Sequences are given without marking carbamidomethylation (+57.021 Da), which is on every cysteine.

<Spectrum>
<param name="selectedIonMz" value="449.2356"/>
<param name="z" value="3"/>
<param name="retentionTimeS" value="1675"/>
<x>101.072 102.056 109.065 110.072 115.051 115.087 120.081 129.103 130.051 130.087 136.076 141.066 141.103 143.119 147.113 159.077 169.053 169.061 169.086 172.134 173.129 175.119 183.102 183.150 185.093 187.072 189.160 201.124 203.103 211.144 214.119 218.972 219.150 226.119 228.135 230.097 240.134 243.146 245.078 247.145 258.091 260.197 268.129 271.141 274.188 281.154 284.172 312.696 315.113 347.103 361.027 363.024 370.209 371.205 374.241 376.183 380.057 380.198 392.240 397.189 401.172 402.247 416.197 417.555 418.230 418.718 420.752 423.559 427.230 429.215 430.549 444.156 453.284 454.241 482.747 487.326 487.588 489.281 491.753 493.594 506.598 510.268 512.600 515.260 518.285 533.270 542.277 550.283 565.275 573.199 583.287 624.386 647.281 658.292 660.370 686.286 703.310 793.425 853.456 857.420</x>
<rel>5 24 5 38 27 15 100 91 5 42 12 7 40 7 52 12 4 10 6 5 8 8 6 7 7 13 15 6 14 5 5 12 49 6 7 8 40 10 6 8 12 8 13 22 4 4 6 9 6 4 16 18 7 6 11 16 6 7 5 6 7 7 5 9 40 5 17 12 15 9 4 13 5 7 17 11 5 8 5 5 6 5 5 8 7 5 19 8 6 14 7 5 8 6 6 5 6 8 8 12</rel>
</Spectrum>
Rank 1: FVK[GG]PLEM[Oxidation]SHK
Confidence: 0.99
PTMs: a diglycine remnant of ubiquitin on K3 and oxidation on M7 | Chemical formula: C60H96N16O17S | Precursor error: -0.8 ppm | Intensity explained: 38% | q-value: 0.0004 | Protein match: DNA polymerase kappa (POLK, Q9UBT6) | Protein positions: 555-564 | Residues whose order the peaks leave open: F1-V2, P4-L5, E6-M7
Fragment matches:
147.113 y1
284.172 y2
371.205 y3
647.281 y5
857.420 y7
429.215 y7++
550.283 y8++
247.145 b2
489.281 b3
129.103 y1-H2O
130.087 y1-NH3
454.241 y4-CH4SO
583.287 y5-CH4SO
793.425 y7-CH4SO
518.285 y8-CH4SO++
219.150 a2
453.284 int. K[GG]PL
102.056 imm(E)
110.072 imm(H)
120.081 imm(F)

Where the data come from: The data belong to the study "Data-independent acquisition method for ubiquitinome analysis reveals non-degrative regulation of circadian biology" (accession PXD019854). The sample was sourced from Homo sapiens. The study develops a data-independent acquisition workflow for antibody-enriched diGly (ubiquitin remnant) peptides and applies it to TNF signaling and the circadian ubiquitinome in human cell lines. Sample details: strain: U2OS; material: cells; treatment: MG132 (proteasome inhibitor); dose: 10 µM; time: 4 h; medium: DMEM with 10% fetal bovine serum; extract: diGly (K-ε-GG) antibody enrichment; fraction: pool P1. The digest was prepared with trypsin. The instrument in this experiment was Q Exactive; ions were fragmented by HCD.